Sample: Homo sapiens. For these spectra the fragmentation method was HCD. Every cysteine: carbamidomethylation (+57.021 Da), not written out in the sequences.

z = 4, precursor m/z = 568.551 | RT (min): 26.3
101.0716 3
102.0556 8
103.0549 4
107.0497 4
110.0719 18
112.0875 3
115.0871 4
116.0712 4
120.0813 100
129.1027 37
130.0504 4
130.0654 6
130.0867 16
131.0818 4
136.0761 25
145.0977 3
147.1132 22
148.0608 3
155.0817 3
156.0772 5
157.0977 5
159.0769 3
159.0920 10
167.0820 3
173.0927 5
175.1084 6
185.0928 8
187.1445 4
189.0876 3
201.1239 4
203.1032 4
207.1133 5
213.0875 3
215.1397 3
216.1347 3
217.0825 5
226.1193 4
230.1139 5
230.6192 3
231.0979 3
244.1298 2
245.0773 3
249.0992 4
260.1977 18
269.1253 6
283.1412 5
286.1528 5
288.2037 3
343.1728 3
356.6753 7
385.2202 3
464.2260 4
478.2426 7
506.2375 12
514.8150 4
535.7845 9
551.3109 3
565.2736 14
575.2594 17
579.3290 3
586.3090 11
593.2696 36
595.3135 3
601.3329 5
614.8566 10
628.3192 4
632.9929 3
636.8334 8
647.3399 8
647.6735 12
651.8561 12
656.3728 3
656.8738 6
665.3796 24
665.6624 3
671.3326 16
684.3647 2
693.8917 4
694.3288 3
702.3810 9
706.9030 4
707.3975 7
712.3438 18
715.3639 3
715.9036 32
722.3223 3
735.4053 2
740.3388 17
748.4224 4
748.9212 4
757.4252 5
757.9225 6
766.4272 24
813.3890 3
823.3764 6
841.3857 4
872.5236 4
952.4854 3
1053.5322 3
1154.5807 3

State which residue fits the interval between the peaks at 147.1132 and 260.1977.
Observed difference: 113.0845. Matching residue: leucine or isoleucine (L/I). Residue mass: 113.0841.

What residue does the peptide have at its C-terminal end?
The residue is lysine (K).

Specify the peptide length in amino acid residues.
Residue count: 19.

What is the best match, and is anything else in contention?
ERGYSFTTTAEREIVRDIK, 0.99

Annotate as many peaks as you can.
102.0556 -> a1 | 112.0875 -> imm. R-NH3 | 120.0813 -> imm. F | 129.1027 -> y1-H2O | 130.0867 -> y1-NH3 | 136.0761 -> imm. Y | 145.0977 -> internal TA-CO | 147.1132 -> y1 | 155.0817 -> internal TA-H2O | 173.0927 -> internal TA | 175.1084 -> internal TT-CO | 185.0928 -> internal TT-H2O | 203.1032 -> internal TT | 260.1977 -> y2 | 269.1253 -> b2-NH3 | 286.1528 -> b2 | 343.1728 -> b3 | 385.2202 -> internal RDI | 464.2260 -> internal RGYS | 478.2426 -> a4 | 506.2375 -> b4 | 514.8150 -> y8^2 | 565.2736 -> a5 | 575.2594 -> b5-H2O | 593.2696 -> b5 | 614.8566 -> y10^2 | 632.9929 -> b16^3 | 656.3728 -> y11-H2O^2 | 665.3796 -> y11^2 | 671.3326 -> b17^3 | 706.9030 -> y12-H2O^2 | 707.3975 -> y12-NH3^2 | 712.3438 -> a6 | 715.9036 -> y12^2 | 722.3223 -> b6-H2O | 740.3388 -> b6 | 757.4252 -> y13-H2O^2 | 757.9225 -> y13-H2O^2 13C | 766.4272 -> y13^2 | 813.3890 -> a7 | 823.3764 -> b7-H2O | 841.3857 -> b7 | 872.5236 -> y7

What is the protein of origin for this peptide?
Actin, cytoplasmic 2 (ACTG1, P63261), residues 195 to 213 (other genes whose proteins hold it: 1).

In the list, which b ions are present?
b2, b3, b4, b5, b6, b7, b16 and b17.

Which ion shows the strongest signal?
The ion imm. F gives the peak at m/z 120.0813; it corresponds to the immonium ion of phenylalanine.